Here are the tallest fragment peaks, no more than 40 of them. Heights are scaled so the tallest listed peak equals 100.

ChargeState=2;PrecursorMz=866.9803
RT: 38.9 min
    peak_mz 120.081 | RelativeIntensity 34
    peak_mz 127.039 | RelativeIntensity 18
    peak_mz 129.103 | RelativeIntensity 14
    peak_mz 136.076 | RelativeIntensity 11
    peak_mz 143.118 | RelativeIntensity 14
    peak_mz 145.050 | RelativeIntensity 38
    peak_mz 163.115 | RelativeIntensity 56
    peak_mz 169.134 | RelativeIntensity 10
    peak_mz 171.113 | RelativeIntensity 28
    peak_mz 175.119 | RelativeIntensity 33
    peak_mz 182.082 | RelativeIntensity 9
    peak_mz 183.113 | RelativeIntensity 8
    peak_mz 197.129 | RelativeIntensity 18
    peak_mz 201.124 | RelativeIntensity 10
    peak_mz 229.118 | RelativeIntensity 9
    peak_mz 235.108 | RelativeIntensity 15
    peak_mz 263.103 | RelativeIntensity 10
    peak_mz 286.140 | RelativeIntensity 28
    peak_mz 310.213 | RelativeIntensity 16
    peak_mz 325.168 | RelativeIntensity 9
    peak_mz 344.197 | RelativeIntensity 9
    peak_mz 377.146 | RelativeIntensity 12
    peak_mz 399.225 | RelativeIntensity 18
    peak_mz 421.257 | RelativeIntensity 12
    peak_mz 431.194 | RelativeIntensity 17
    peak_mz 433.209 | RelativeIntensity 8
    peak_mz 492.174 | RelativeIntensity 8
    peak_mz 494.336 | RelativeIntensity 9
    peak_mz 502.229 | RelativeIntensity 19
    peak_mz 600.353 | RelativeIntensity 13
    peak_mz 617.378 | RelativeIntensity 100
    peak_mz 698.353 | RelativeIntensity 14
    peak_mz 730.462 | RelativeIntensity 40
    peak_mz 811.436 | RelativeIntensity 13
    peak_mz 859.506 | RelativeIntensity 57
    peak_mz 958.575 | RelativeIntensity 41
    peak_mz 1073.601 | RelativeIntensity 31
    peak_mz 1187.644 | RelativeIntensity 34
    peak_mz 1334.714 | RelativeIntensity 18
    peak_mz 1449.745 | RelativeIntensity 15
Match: IGLDFNDVEIPVFVR
Estimated probability: 0.90
Modified residues: none
Cleavages seen: 11 of 14
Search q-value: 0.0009
Protein match: Putative general secretion pathway protein D (NITMOv2_4575, A0A0K2GJ26)
Taxon: Nitrospira moscoviensis
Neutral mass: 1731.946 Da
Ions assigned:
y5+: 617.378
y7+: 859.506
y8+: 958.575
y6+: 730.462
y10+: 1187.644
F immonium: 120.081
y1+: 175.119
y9+: 1073.601
internal GLD: 286.140
b2+: 171.113
b4+: 399.225
y11+: 1334.714
internal PV: 197.129
internal IPV: 310.213
internal DF-CO: 235.108
y12+: 1449.745
a2+: 143.118
y5-NH3+: 600.353
internal DFN: 377.146
y3+: 421.257
internal DF: 263.103
internal LD-CO: 201.124
internal PV-CO: 169.134
internal LD: 229.118
internal PVF: 344.197
internal DFND: 492.174
internal GLDF: 433.209

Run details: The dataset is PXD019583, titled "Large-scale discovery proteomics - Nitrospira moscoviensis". Origin (species): Nitrospira moscoviensis. The protease used was trypsin. Run on Q Exactive.